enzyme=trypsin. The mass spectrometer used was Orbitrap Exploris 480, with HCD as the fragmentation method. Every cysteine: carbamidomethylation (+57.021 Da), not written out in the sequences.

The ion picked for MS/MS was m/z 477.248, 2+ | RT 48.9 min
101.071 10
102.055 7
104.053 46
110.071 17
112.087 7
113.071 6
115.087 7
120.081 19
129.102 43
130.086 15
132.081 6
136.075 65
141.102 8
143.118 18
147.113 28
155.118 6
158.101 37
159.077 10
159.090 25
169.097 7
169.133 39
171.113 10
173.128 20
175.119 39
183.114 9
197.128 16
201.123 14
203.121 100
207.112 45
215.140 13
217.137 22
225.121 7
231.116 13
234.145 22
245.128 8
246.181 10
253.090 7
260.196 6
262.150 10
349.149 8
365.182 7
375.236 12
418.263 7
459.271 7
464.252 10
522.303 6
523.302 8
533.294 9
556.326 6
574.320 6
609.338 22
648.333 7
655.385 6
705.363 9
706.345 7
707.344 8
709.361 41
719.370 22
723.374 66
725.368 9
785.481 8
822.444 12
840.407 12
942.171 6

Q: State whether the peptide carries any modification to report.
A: Nope.

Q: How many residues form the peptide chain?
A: 8 amino acid residues.

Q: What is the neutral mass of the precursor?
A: Neutral mass = 2 × (m/z − 1.00728) = 952.481 Da.

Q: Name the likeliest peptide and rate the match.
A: MVNSFISR (high)

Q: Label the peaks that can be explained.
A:
m/z 175.12: y_1
m/z 262.15: y_2
m/z 375.24: y_3
m/z 522.30: y_4
m/z 609.34: y_5
m/z 723.37: y_6
m/z 822.44: y_7
m/z 231.12: b_2
m/z 245.13: y_2-NH3
m/z 705.36: y_6-H2O
m/z 706.35: y_6-NH3
m/z 203.12: a_2
m/z 349.15: NSF internal
m/z 104.05: immonium M
m/z 112.09: immonium R-NH3
m/z 120.08: immonium F

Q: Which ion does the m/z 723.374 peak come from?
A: m/z: 723.374 | Ion: y_6 | Description: the last 6 residues (NSFISR), charge 1+